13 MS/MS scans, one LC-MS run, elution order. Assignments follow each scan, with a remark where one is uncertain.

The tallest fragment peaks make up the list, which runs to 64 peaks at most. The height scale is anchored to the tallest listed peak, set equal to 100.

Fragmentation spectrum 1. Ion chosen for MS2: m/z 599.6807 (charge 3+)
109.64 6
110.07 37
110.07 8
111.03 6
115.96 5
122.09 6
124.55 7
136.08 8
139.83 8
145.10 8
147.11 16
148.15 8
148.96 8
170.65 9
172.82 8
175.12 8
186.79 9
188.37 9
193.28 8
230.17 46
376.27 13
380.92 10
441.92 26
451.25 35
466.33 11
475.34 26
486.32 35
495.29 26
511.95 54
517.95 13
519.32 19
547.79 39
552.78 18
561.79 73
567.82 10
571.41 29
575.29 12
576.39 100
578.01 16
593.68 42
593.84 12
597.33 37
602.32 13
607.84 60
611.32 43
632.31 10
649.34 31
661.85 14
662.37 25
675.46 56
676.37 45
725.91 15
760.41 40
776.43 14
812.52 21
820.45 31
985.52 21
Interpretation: EESGK[TMT6plex]PGAHVTVK[TMT6plex], probability 0.99
Calculated monoisotopic mass: 1796.0198 Da | Mass error: +0.3 ppm | Explained intensity: 44% | From protein: Heterogeneous nuclear ribonucleoproteins A2/B1 (HNRNPA2B1, A0ABI7XMH4)
Identified fragments:
109.64 6 unassigned
110.07 37 immonium H
110.07 8 unassigned
111.03 6 unassigned
115.96 5 unassigned
122.09 6 unassigned
124.55 7 unassigned
136.08 8 unassigned
139.83 8 unassigned
145.10 8 unassigned
147.11 16 unassigned
148.15 8 unassigned
148.96 8 unassigned
170.65 9 unassigned
172.82 8 unassigned
175.12 8 unassigned
186.79 9 unassigned
188.37 9 unassigned
193.28 8 unassigned
230.17 46 whole tag
376.27 13 y1+
380.92 10 unassigned
441.92 26 unassigned
451.25 35 unassigned
466.33 11 unassigned
475.34 26 y2+
486.32 35 unassigned
495.29 26 unassigned
511.95 54 unassigned
517.95 13 unassigned
519.32 19 y8++
547.79 39 unassigned
552.78 18 b9-H2O++
561.79 73 b9++
567.82 10 unassigned
571.41 29 unassigned
575.29 12 unassigned
576.39 100 y3+
578.01 16 unassigned
593.68 42 prec-H2O+++
593.84 12 unassigned
597.33 37 unassigned
602.32 13 b10-H2O++
607.84 60 unassigned
611.32 43 b10++
632.31 10 unassigned
649.34 31 unassigned
661.85 14 b11++
662.37 25 unassigned
675.46 56 y4+
676.37 45 unassigned
725.91 15 unassigned
760.41 40 b5+
776.43 14 unassigned
812.52 21 y5+
820.45 31 unassigned
985.52 21 b8+

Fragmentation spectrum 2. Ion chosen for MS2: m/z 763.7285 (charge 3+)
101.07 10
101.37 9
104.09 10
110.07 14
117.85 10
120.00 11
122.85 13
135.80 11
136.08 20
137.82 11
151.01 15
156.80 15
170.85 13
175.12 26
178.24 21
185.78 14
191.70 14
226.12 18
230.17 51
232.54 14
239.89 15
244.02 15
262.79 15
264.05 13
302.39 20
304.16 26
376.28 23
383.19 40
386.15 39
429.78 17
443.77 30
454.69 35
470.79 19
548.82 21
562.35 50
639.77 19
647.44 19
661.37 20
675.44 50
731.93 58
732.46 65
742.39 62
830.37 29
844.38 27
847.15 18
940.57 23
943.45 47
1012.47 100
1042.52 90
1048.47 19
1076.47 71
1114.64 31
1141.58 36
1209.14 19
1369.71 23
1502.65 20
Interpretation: K[TMT6plex]GFIGPGIDVPAPDM[Oxidation]STGER, probability 0.85; or another sequence or form, probability 0.15
Calculated monoisotopic mass: 2288.1674 Da | Mass error: -1.6 ppm | Explained intensity: 42% | From protein: Glutamate dehydrogenase 1, mitochondrial (GLUD1, A0ABI7WMV6)
Identified fragments:
101.07 10 unassigned
101.37 9 unassigned
104.09 10 unassigned
110.07 14 unassigned
117.85 10 unassigned
120.00 11 unassigned
122.85 13 unassigned
135.80 11 unassigned
136.08 20 unassigned
137.82 11 unassigned
151.01 15 unassigned
156.80 15 unassigned
170.85 13 unassigned
175.12 26 y1+
178.24 21 unassigned
185.78 14 unassigned
191.70 14 unassigned
226.12 18 unassigned
230.17 51 whole tag
232.54 14 unassigned
239.89 15 unassigned
244.02 15 unassigned
262.79 15 unassigned
264.05 13 unassigned
302.39 20 unassigned
304.16 26 y2+
376.28 23 unassigned
383.19 40 int PGID
386.15 39 unassigned
429.78 17 unassigned
443.77 30 b7++
454.69 35 y8++
470.79 19 unassigned
548.82 21 b9-H2O++
562.35 50 b3+
639.77 19 unassigned
647.44 19 a4+
661.37 20 unassigned
675.44 50 b4+
731.93 58 unassigned
732.46 65 b5+
742.39 62 unassigned
830.37 29 unassigned
844.38 27 y8-CH4SO+
847.15 18 unassigned
940.57 23 unassigned
943.45 47 unassigned
1012.47 100 y10-CH4SO+
1042.52 90 unassigned
1048.47 19 unassigned
1076.47 71 y10+
1114.64 31 b9+
1141.58 36 unassigned
1209.14 19 unassigned
1369.71 23 unassigned
1502.65 20 unassigned

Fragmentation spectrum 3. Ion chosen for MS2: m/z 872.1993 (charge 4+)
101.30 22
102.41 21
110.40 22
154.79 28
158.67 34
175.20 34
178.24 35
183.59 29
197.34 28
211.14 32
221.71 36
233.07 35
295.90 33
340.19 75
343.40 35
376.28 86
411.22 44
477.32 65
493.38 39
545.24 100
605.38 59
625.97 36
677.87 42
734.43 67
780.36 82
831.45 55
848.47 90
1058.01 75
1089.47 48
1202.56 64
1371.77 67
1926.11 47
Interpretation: HTHVQDGEAGGITQQIGATNVPLEAINEQTK[TMT6plex], probability 0.90
Calculated monoisotopic mass: 3484.7749 Da | Mass error: -2.0 ppm | Explained intensity: 67% | From protein: Eukaryotic translation initiation factor 5B (EIF5B, A0ABI7W3M4)
Identified fragments:
101.30 22 unassigned
102.41 21 unassigned
110.40 22 unassigned
154.79 28 unassigned
158.67 34 unassigned
175.20 34 unassigned
178.24 35 unassigned
183.59 29 unassigned
197.34 28 unassigned
211.14 32 int PL
221.71 36 unassigned
233.07 35 unassigned
295.90 33 unassigned
340.19 75 int PLE
343.40 35 unassigned
376.28 86 y1+
411.22 44 int PLEA
477.32 65 y2+
493.38 39 unassigned
545.24 100 b11++
605.38 59 y3+
625.97 36 unassigned
677.87 42 y10-NH3++
734.43 67 y4+
780.36 82 b15++
831.45 55 y5-NH3+
848.47 90 y5+
1058.01 75 b21++
1089.47 48 b11+
1202.56 64 b12+
1371.77 67 y10+
1926.11 47 unassigned

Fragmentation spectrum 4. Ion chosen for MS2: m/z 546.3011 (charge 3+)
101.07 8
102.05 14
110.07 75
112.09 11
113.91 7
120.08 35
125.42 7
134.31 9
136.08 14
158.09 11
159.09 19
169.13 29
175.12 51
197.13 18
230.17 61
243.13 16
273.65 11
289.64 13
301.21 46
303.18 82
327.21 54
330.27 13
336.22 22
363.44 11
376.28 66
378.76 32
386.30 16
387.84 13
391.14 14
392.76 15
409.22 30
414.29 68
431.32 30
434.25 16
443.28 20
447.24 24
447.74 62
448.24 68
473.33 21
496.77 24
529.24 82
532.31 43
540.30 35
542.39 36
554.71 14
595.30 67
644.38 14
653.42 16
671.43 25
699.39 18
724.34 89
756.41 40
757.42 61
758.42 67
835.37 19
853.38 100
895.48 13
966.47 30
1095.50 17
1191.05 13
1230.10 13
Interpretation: AIK[TMT6plex]ELEEWYAR, probability 0.99
Calculated monoisotopic mass: 1635.8823 Da | Mass error: -0.5 ppm | Explained intensity: 38% | From protein: Clathrin light chain (CLTA, A0ABI7WWC5)
Identified fragments:
101.07 8 unassigned
102.05 14 immonium E
110.07 75 unassigned
112.09 11 immonium R-NH3
113.91 7 unassigned
120.08 35 unassigned
125.42 7 unassigned
134.31 9 unassigned
136.08 14 immonium Y
158.09 11 y1-NH3+
159.09 19 immonium W
169.13 29 unassigned
175.12 51 y1+
197.13 18 unassigned
230.17 61 whole tag
243.13 16 unassigned
273.65 11 unassigned
289.64 13 y4-NH3++
301.21 46 unassigned
303.18 82 unassigned
327.21 54 b4-H2O++
330.27 13 unassigned
336.22 22 b4++
363.44 11 unassigned
376.28 66 unassigned
378.76 32 unassigned
386.30 16 unassigned
387.84 13 unassigned
391.14 14 unassigned
392.76 15 b5++
409.22 30 y3+
414.29 68 unassigned
431.32 30 unassigned
434.25 16 unassigned
443.28 20 unassigned
447.24 24 unassigned
447.74 62 unassigned
448.24 68 unassigned
473.33 21 unassigned
496.77 24 unassigned
529.24 82 unassigned
532.31 43 unassigned
540.30 35 prec-H2O+++
542.39 36 b3+
554.71 14 unassigned
595.30 67 y4+
644.38 14 unassigned
653.42 16 b4-H2O+
671.43 25 b4+
699.39 18 unassigned
724.34 89 y5+
756.41 40 unassigned
757.42 61 unassigned
758.42 67 unassigned
835.37 19 y6-H2O+
853.38 100 y6+
895.48 13 unassigned
966.47 30 y7+
1095.50 17 y8+
1191.05 13 unassigned
1230.10 13 unassigned

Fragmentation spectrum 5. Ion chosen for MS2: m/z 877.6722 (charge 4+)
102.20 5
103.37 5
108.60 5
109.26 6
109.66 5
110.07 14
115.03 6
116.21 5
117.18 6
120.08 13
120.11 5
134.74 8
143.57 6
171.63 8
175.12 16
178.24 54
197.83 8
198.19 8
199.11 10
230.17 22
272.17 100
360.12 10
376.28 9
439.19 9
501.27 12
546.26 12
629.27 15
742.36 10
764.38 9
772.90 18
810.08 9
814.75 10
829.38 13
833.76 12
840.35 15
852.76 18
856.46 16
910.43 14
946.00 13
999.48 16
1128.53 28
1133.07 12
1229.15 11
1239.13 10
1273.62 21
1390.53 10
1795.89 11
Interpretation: AYHEQLSVAEITNAC[Carbamidomethyl]FEPANQMVK[TMT6plex]C[Carbamidomethyl]DPR, probability 0.90
Calculated monoisotopic mass: 3506.6584 Da | Mass error: +0.4 ppm | Explained intensity: 44%
Identified fragments:
102.20 5 unassigned
103.37 5 unassigned
108.60 5 unassigned
109.26 6 unassigned
109.66 5 unassigned
110.07 14 immonium H
115.03 6 unassigned
116.21 5 unassigned
117.18 6 unassigned
120.08 13 immonium F
120.11 5 unassigned
134.74 8 unassigned
143.57 6 unassigned
171.63 8 unassigned
175.12 16 y1+
178.24 54 unassigned
197.83 8 unassigned
198.19 8 unassigned
199.11 10 unassigned
230.17 22 whole tag
272.17 100 y2+
360.12 10 unassigned
376.28 9 unassigned
439.19 9 unassigned
501.27 12 unassigned
546.26 12 unassigned
629.27 15 b5+
742.36 10 b6+
764.38 9 b14++
772.90 18 y11++
810.08 9 unassigned
814.75 10 unassigned
829.38 13 b7+
833.76 12 unassigned
840.35 15 unassigned
852.76 18 unassigned
856.46 16 unassigned
910.43 14 b8-H2O+
946.00 13 unassigned
999.48 16 b9+
1128.53 28 b10+
1133.07 12 unassigned
1229.15 11 unassigned
1239.13 10 unassigned
1273.62 21 unassigned
1390.53 10 unassigned
1795.89 11 unassigned

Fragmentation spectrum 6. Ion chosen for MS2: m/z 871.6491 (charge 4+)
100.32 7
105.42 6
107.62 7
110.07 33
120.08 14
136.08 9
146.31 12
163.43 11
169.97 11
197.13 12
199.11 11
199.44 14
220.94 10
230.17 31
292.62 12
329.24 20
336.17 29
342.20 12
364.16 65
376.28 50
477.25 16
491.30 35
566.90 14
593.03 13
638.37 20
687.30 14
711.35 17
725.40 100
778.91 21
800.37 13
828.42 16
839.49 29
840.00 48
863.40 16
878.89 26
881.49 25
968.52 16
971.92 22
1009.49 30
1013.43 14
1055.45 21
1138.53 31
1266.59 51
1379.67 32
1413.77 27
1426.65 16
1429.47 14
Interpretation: M[Oxidation]TVAHMWFDNQIHEADTTENQSGVSFDK[TMT6plex], probability 0.45; or MTVAHM[Oxidation]WFDNQIHEADTTENQSGVSFDK[TMT6plex], probability 0.45
Same sequence; the site is what is uncertain.
From protein: Sodium/potassium-transporting ATPase subunit alpha (ATP1A1, A0ABI8A2Q4)
Identified fragments under the best match:
100.32 7 unassigned
105.42 6 unassigned
107.62 7 unassigned
110.07 33 immonium H
120.08 14 immonium F
136.08 9 unassigned
146.31 12 unassigned
163.43 11 unassigned
169.97 11 unassigned
197.13 12 unassigned
199.11 11 unassigned
199.44 14 unassigned
220.94 10 unassigned
230.17 31 whole tag
292.62 12 unassigned
329.24 20 unassigned
336.17 29 unassigned
342.20 12 unassigned
364.16 65 unassigned
376.28 50 y1+
477.25 16 unassigned
491.30 35 y2+
566.90 14 unassigned
593.03 13 unassigned
638.37 20 y3+
687.30 14 b6+
711.35 17 unassigned
725.40 100 y4+
778.91 21 unassigned
800.37 13 unassigned
828.42 16 unassigned
839.49 29 unassigned
840.00 48 unassigned
863.40 16 unassigned
878.89 26 b14++
881.49 25 y6+
968.52 16 y7+
971.92 22 b16++
1009.49 30 unassigned
1013.43 14 b17-H2O++
1055.45 21 unassigned
1138.53 31 unassigned
1266.59 51 unassigned
1379.67 32 unassigned
1413.77 27 unassigned
1426.65 16 unassigned
1429.47 14 unassigned

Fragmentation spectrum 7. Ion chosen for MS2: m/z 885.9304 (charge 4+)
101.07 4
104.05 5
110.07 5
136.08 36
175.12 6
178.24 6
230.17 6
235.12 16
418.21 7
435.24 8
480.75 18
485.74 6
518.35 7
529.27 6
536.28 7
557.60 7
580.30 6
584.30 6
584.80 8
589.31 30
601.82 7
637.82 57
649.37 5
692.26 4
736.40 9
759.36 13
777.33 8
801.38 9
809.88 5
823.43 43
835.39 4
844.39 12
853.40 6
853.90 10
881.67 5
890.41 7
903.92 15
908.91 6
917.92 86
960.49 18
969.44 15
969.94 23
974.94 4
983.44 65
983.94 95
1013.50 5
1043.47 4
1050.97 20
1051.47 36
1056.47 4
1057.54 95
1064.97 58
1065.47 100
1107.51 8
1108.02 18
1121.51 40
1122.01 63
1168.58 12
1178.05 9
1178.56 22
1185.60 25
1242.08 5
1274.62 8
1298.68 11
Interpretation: [TMT6plex]-EC[Carbamidomethyl]EEIIRN[Deamidated]GGETSEMYLIQPHSSITPYR as its M+1 isotope, probability 0.90
Calculated monoisotopic mass: 3538.6911 Da | Explained intensity: 83% | From protein: Fibrinogen beta chain (FGB, A0ABI7Z0Z5)
Identified fragments:
101.07 4 immonium Q
104.05 5 immonium M
110.07 5 immonium H
136.08 36 immonium Y
175.12 6 y1+
178.24 6 unassigned
230.17 6 whole tag
235.12 16 int PH
418.21 7 y3-NH3+
435.24 8 y3+
480.75 18 y8++
485.74 6 unassigned
518.35 7 unassigned
529.27 6 y9++
536.28 7 y4+
557.60 7 unassigned
580.30 6 b7++
584.30 6 y10-H2O++
584.80 8 y10-NH3++
589.31 30 unassigned
601.82 7 unassigned
637.82 57 b8++
649.37 5 y5+
692.26 4 unassigned
736.40 9 y6+
759.36 13 b11++
777.33 8 b4+
801.38 9 b12-NH3++
809.88 5 b12++
823.43 43 y7+
835.39 4 unassigned
844.39 12 b13-H2O++
853.40 6 b13++
853.90 10 b13++ isotope
881.67 5 unassigned
890.41 7 b5+
903.92 15 unassigned
908.91 6 b14-H2O++
917.92 86 b14++
960.49 18 y8+
969.44 15 unassigned
969.94 23 unassigned
974.94 4 b15-NH3++
983.44 65 b15++
983.94 95 b15++ isotope
1013.50 5 unassigned
1043.47 4 unassigned
1050.97 20 unassigned
1051.47 36 unassigned
1056.47 4 b16-NH3++
1057.54 95 y9+
1064.97 58 b16++
1065.47 100 b16++ isotope
1107.51 8 unassigned
1108.02 18 unassigned
1121.51 40 b17++
1122.01 63 b17++ isotope
1168.58 12 y10-NH3+
1178.05 9 b18++
1178.56 22 b18++ isotope
1185.60 25 y10+
1242.08 5 b19++
1274.62 8 b8+
1298.68 11 y11+

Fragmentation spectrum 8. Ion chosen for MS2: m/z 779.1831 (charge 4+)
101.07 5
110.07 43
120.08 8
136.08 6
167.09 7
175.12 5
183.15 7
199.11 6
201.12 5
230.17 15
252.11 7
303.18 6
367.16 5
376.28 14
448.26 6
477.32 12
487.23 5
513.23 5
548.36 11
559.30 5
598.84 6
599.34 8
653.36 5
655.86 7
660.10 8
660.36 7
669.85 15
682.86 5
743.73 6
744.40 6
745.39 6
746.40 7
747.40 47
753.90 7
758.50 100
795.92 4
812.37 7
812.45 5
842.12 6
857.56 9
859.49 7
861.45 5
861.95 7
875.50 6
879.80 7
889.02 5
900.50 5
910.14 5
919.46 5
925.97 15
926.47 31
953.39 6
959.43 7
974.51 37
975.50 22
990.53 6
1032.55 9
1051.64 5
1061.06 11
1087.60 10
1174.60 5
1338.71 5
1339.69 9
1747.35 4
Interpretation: SDK[TMT6plex]WIDIHNPATNEVIGHVPLATK[TMT6plex], probability 0.99
Calculated monoisotopic mass: 3112.7075 Da | Mass error: -1.4 ppm | Explained intensity: 59% | From protein: methylmalonate-semialdehyde dehydrogenase (CoA acylating) (ALDH6A1, A0ABI8AAA9)
Identified fragments:
101.07 5 unassigned
110.07 43 immonium H
120.08 8 unassigned
136.08 6 unassigned
167.09 7 unassigned
175.12 5 unassigned
183.15 7 unassigned
199.11 6 unassigned
201.12 5 unassigned
230.17 15 whole tag
252.11 7 int HN
303.18 6 unassigned
367.16 5 unassigned
376.28 14 y1+
448.26 6 unassigned
477.32 12 y2+
487.23 5 unassigned
513.23 5 int PATNE
548.36 11 y3+
559.30 5 unassigned
598.84 6 unassigned
599.34 8 unassigned
653.36 5 unassigned
655.86 7 unassigned
660.10 8 unassigned
660.36 7 unassigned
669.85 15 b9++
682.86 5 unassigned
743.73 6 unassigned
744.40 6 unassigned
745.39 6 b11-NH3++
746.40 7 b4+
747.40 47 unassigned
753.90 7 b11++
758.50 100 y5+
795.92 4 b12-NH3++
812.37 7 unassigned
812.45 5 unassigned
842.12 6 unassigned
857.56 9 y6+
859.49 7 b5+
861.45 5 b13++
861.95 7 b13++ isotope
875.50 6 unassigned
879.80 7 b22+++
889.02 5 unassigned
900.50 5 unassigned
910.14 5 unassigned
919.46 5 unassigned
925.97 15 b14++
926.47 31 b14++ isotope
953.39 6 unassigned
959.43 7 unassigned
974.51 37 b6+
975.50 22 b15++
990.53 6 unassigned
1032.55 9 unassigned
1051.64 5 y8+
1061.06 11 unassigned
1087.60 10 b7+
1174.60 5 unassigned
1338.71 5 b9+
1339.69 9 unassigned
1747.35 4 unassigned

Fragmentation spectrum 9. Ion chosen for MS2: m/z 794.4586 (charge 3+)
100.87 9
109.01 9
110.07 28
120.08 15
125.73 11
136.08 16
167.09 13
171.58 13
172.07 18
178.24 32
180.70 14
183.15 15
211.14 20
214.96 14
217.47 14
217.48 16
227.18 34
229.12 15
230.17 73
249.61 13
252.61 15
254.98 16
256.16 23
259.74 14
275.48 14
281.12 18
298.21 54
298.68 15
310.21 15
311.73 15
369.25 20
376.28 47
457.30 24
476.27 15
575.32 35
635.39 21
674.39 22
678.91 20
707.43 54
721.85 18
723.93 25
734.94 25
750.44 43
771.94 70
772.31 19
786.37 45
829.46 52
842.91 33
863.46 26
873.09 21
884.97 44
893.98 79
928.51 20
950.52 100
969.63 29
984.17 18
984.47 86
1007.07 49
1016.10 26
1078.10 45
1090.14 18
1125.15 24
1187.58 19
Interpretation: LLAALLEDEGSSGRPLLQAAK[TMT6plex], probability 0.99
Calculated monoisotopic mass: 2380.3529 Da | Mass error: +0.5 ppm | Explained intensity: 48% | From protein: Talin 1 (TLN1, A0ABI7X3Y4)
Identified fragments:
100.87 9 unassigned
109.01 9 unassigned
110.07 28 unassigned
120.08 15 unassigned
125.73 11 unassigned
136.08 16 unassigned
167.09 13 unassigned
171.58 13 unassigned
172.07 18 unassigned
178.24 32 unassigned
180.70 14 unassigned
183.15 15 int PL-CO
211.14 20 int PL
214.96 14 unassigned
217.47 14 unassigned
217.48 16 unassigned
227.18 34 b2+
229.12 15 unassigned
230.17 73 whole tag
249.61 13 unassigned
252.61 15 unassigned
254.98 16 unassigned
256.16 23 int LAA
259.74 14 unassigned
275.48 14 unassigned
281.12 18 unassigned
298.21 54 b3+
298.68 15 unassigned
310.21 15 unassigned
311.73 15 unassigned
369.25 20 b4+
376.28 47 y1+
457.30 24 unassigned
476.27 15 unassigned
575.32 35 unassigned
635.39 21 y10++
674.39 22 unassigned
678.91 20 y11++
707.43 54 y12++
721.85 18 unassigned
723.93 25 unassigned
734.94 25 unassigned
750.44 43 unassigned
771.94 70 y13++
772.31 19 unassigned
786.37 45 unassigned
829.46 52 y14++
842.91 33 unassigned
863.46 26 unassigned
873.09 21 unassigned
884.97 44 y15-H2O++
893.98 79 y15++
928.51 20 unassigned
950.52 100 y16++
969.63 29 y7+
984.17 18 unassigned
984.47 86 unassigned
1007.07 49 y17++
1016.10 26 unassigned
1078.10 45 y19++
1090.14 18 unassigned
1125.15 24 unassigned
1187.58 19 unassigned

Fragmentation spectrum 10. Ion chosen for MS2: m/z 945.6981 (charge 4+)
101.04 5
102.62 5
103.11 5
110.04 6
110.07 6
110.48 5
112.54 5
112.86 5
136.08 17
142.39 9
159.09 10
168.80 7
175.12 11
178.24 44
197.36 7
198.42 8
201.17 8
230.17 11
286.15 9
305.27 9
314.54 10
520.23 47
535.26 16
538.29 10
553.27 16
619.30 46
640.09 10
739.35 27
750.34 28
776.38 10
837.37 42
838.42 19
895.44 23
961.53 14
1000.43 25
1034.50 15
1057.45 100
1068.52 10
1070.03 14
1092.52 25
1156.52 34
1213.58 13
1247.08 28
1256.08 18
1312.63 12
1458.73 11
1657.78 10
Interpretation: GTHTGVWVGVSGSEASEALSRDPETLVGYSMVGC[Carbamidomethyl]QR, probability 0.90
Calculated monoisotopic mass: 3778.7679 Da | Mass error: -1.2 ppm | Explained intensity: 73% | From protein: Fatty acid synthase (FASN, A0ABI7YDG3)
Identified fragments:
101.04 5 unassigned
102.62 5 unassigned
103.11 5 unassigned
110.04 6 unassigned
110.07 6 immonium H
110.48 5 unassigned
112.54 5 unassigned
112.86 5 unassigned
136.08 17 immonium Y
142.39 9 unassigned
159.09 10 immonium W
168.80 7 unassigned
175.12 11 y1+
178.24 44 unassigned
197.36 7 unassigned
198.42 8 unassigned
201.17 8 unassigned
230.17 11 unassigned
286.15 9 y2-NH3+
305.27 9 unassigned
314.54 10 unassigned
520.23 47 y4+
535.26 16 b6-H2O+
538.29 10 unassigned
553.27 16 b6+
619.30 46 y5+
640.09 10 unassigned
739.35 27 b7+
750.34 28 y6+
776.38 10 unassigned
837.37 42 y7+
838.42 19 b8+
895.44 23 b9+
961.53 14 unassigned
1000.43 25 y8+
1034.50 15 y18++
1057.45 100 y9+
1068.52 10 unassigned
1070.03 14 y19++
1092.52 25 b22++
1156.52 34 y10+
1213.58 13 y22++
1247.08 28 b25-H2O++
1256.08 18 b25++
1312.63 12 b26++
1458.73 11 unassigned
1657.78 10 unassigned

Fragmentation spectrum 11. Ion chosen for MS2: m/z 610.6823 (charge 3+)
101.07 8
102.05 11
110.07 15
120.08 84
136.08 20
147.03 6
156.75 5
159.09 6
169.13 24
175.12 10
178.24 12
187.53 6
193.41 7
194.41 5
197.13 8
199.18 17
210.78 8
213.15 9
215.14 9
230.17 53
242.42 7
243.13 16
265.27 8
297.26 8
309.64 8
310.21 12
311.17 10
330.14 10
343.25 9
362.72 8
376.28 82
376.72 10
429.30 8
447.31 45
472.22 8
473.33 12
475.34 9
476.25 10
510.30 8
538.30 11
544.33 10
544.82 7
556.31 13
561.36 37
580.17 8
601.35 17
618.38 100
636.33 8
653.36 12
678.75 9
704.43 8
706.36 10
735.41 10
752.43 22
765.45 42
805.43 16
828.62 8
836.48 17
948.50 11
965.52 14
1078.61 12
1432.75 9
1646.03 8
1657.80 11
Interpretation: LLQSNPVLEAFGNAK[TMT6plex], probability 0.99
Calculated monoisotopic mass: 1829.0250 Da | Mass error: +0.0 ppm | Explained intensity: 71%
Identified fragments:
101.07 8 immonium Q
102.05 11 immonium E
110.07 15 unassigned
120.08 84 immonium F
136.08 20 unassigned
147.03 6 unassigned
156.75 5 unassigned
159.09 6 unassigned
169.13 24 int PV-CO
175.12 10 unassigned
178.24 12 unassigned
187.53 6 unassigned
193.41 7 unassigned
194.41 5 unassigned
197.13 8 int PV
199.18 17 a2+
210.78 8 unassigned
213.15 9 unassigned
215.14 9 int LE-CO
230.17 53 whole tag
242.42 7 unassigned
243.13 16 int LE
265.27 8 unassigned
297.26 8 unassigned
309.64 8 unassigned
310.21 12 int PVL
311.17 10 int NPV
330.14 10 int QSN
343.25 9 unassigned
362.72 8 unassigned
376.28 82 y1+
376.72 10 unassigned
429.30 8 y2-H2O+
447.31 45 y2+
472.22 8 unassigned
473.33 12 unassigned
475.34 9 unassigned
476.25 10 unassigned
510.30 8 unassigned
538.30 11 b5-H2O+
544.33 10 y3-NH3+
544.82 7 unassigned
556.31 13 b5+
561.36 37 y3+
580.17 8 unassigned
601.35 17 y4-NH3+
618.38 100 y4+
636.33 8 b6-NH3+
653.36 12 b6+
678.75 9 unassigned
704.43 8 unassigned
706.36 10 unassigned
735.41 10 b7-NH3+
752.43 22 b7+
765.45 42 y5+
805.43 16 unassigned
828.62 8 unassigned
836.48 17 y6+
948.50 11 y7-NH3+
965.52 14 y7+
1078.61 12 y8+
1432.75 9 unassigned
1646.03 8 unassigned
1657.80 11 unassigned

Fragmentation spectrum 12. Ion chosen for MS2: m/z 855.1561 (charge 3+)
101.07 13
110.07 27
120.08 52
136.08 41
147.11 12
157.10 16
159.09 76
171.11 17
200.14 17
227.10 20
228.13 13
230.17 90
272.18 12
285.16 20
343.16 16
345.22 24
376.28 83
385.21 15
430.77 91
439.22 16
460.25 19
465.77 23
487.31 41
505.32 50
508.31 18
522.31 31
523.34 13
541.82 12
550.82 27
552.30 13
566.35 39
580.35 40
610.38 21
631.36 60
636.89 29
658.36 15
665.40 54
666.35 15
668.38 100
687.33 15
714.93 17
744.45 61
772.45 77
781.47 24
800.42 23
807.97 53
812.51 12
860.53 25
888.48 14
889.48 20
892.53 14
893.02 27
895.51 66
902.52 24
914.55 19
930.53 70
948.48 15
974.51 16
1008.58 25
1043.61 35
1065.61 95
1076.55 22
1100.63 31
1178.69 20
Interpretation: K[TMT6plex]GTDLWLGVDALGLNIYEK[TMT6plex], probability 0.99
Calculated monoisotopic mass: 2562.4463 Da | Mass error: +0.1 ppm | Explained intensity: 57% | From protein: FERM domain-containing protein (EZR, A0ABI7YAY9)
Identified fragments:
101.07 13 unassigned
110.07 27 unassigned
120.08 52 unassigned
136.08 41 immonium Y
147.11 12 unassigned
157.10 16 int GV
159.09 76 immonium W
171.11 17 int LG
200.14 17 int LN-CO
227.10 20 unassigned
228.13 13 int LN
230.17 90 whole tag
272.18 12 unassigned
285.16 20 int GLN
343.16 16 int GVDA
345.22 24 unassigned
376.28 83 y1+
385.21 15 int LGVD
430.77 91 unassigned
439.22 16 unassigned
460.25 19 unassigned
465.77 23 b6++
487.31 41 y2-H2O+
505.32 50 y2+
508.31 18 unassigned
522.31 31 b7++
523.34 13 unassigned
541.82 12 b8-H2O++
550.82 27 b8++
552.30 13 unassigned
566.35 39 unassigned
580.35 40 unassigned
610.38 21 unassigned
631.36 60 b4+
636.89 29 unassigned
658.36 15 unassigned
665.40 54 unassigned
666.35 15 unassigned
668.38 100 y3+
687.33 15 unassigned
714.93 17 unassigned
744.45 61 b5+
772.45 77 unassigned
781.47 24 y4+
800.42 23 unassigned
807.97 53 unassigned
812.51 12 unassigned
860.53 25 unassigned
888.48 14 unassigned
889.48 20 unassigned
892.53 14 unassigned
893.02 27 unassigned
895.51 66 y5+
902.52 24 a6+
914.55 19 unassigned
930.53 70 b6+
948.48 15 unassigned
974.51 16 unassigned
1008.58 25 y6+
1043.61 35 b7+
1065.61 95 y7+
1076.55 22 unassigned
1100.63 31 b8+
1178.69 20 y8+

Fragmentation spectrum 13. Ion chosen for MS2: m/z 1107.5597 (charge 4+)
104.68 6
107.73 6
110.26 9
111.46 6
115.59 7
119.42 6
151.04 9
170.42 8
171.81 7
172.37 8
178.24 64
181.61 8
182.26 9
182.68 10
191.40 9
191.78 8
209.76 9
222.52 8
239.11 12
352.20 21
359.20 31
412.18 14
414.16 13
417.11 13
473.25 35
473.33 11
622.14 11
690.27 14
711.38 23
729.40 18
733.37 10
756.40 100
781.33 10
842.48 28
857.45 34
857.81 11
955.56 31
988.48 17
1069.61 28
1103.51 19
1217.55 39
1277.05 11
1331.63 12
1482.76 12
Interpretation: THLYTLILNPDNSFEILVDQSVVNSGNLLNDMTPSVNPSR, probability 0.90
Calculated monoisotopic mass: 4426.2115 Da | Mass error: -0.4 ppm | Explained intensity: 63% | From protein: Calnexin (CANX, A0ABI7ZKC6)
Identified fragments:
104.68 6 unassigned
107.73 6 unassigned
110.26 9 unassigned
111.46 6 unassigned
115.59 7 unassigned
119.42 6 unassigned
151.04 9 unassigned
170.42 8 unassigned
171.81 7 unassigned
172.37 8 unassigned
178.24 64 unassigned
181.61 8 unassigned
182.26 9 unassigned
182.68 10 unassigned
191.40 9 unassigned
191.78 8 unassigned
209.76 9 unassigned
222.52 8 unassigned
239.11 12 b2+
352.20 21 b3+
359.20 31 y3+
412.18 14 unassigned
414.16 13 int PDNS
417.11 13 unassigned
473.25 35 y4+
473.33 11 unassigned
622.14 11 unassigned
690.27 14 int PDNSFE
711.38 23 b6-H2O+
729.40 18 b6+
733.37 10 b13-NH3++
756.40 100 y7+
781.33 10 unassigned
842.48 28 b7+
857.45 34 y8+
857.81 11 unassigned
955.56 31 b8+
988.48 17 y9+
1069.61 28 b9+
1103.51 19 y10+
1217.55 39 y11+
1277.05 11 unassigned
1331.63 12 unassigned
1482.76 12 b13+

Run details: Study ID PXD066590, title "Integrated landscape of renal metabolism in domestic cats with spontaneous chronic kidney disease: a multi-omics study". The sample was prepared from Felis catus. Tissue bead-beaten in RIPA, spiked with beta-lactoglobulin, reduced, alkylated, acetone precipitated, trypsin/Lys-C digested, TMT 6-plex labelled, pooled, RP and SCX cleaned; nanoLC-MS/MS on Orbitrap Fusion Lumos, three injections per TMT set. Conditions of this sample: material: kidney medulla. Proteins were cut into peptides with trypsin. The spectra were recorded on Orbitrap Fusion Lumos.